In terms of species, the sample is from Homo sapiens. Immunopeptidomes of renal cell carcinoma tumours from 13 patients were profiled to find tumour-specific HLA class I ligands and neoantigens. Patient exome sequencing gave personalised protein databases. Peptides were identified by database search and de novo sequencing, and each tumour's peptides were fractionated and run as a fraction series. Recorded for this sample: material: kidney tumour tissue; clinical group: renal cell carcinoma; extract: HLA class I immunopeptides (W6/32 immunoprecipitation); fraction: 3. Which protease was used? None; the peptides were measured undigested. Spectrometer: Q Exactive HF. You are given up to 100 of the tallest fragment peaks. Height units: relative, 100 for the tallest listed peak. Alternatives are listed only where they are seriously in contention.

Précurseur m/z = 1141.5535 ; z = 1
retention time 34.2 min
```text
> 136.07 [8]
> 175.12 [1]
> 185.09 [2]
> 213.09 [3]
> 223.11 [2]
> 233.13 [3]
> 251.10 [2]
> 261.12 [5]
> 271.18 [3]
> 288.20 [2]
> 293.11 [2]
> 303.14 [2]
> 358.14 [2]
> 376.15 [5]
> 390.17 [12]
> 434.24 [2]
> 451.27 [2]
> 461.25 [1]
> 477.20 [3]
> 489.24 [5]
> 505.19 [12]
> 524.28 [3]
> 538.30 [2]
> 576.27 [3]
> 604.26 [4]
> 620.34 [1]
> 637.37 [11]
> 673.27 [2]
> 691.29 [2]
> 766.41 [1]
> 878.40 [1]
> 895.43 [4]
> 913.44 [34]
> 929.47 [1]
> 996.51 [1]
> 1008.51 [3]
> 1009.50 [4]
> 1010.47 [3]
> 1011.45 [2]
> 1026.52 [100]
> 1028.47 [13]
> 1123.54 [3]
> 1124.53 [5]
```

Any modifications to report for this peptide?
No reportable modification.

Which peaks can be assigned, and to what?
mz,ion
288.20,y2
451.27,y3
538.30,y4
637.37,y5
766.41,y6
929.47,y7
1026.52,y8
213.09,b2
376.15,b3
505.19,b4
604.26,b5
691.29,b6
1010.47,b8
620.34,y5-NH3
1008.51,y8-H2O
1009.50,y8-NH3
673.27,b6-H2O
185.09,a2
477.20,a4
576.27,a5
1123.54,prec-H2O
1124.53,prec-NH3
223.11,int. SY-CO
233.13,int. PY-CO
251.10,int. SY
261.12,int. PY
293.11,int. YE
390.17,int. PYE
489.24,int. PYEV
136.07,immonium Y

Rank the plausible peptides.
DPYEVSYRI [secure]

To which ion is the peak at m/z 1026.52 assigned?
m/z 1026.52 is identified as y8, representing the last 8 residues (PYEVSYRI), charge 1+.